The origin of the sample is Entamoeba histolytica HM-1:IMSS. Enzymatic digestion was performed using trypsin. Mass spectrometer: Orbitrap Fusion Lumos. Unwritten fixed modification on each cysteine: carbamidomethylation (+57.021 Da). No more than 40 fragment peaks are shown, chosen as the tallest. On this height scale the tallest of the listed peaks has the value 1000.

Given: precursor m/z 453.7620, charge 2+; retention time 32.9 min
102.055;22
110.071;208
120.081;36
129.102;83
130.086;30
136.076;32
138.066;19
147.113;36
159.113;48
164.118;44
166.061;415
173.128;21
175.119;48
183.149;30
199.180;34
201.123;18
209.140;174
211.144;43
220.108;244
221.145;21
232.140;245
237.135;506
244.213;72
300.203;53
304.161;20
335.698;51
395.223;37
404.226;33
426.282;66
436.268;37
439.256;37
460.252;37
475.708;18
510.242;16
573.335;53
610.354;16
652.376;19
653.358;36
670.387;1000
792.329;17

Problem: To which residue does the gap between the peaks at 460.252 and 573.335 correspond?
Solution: The interval measures 113.083 and matches leucine or isoleucine (L/I), residue mass 113.084.

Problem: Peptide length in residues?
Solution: Length: 8 residues.

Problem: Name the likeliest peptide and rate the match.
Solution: VHPLLDGR (confidence 99%)

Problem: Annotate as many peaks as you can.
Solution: imm. H at 110.071 | y1 at 175.119 | internal PL-CO at 183.149 | a2 at 209.140 | internal PL at 211.144 | y2 at 232.140 | b2 at 237.135 | y6^2+ at 335.698 | y7-H2O^2+ at 395.223 | y7^2+ at 404.226 | internal PLLD at 439.256 | y4 at 460.252 | y5 at 573.335 | y6-H2O at 652.376 | y6-NH3 at 653.358 | y6 at 670.387

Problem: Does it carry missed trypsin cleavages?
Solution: No, none.

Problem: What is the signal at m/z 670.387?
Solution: The identity of the m/z 670.387 peak is y6: the last 6 residues (PLLDGR), charge 1+.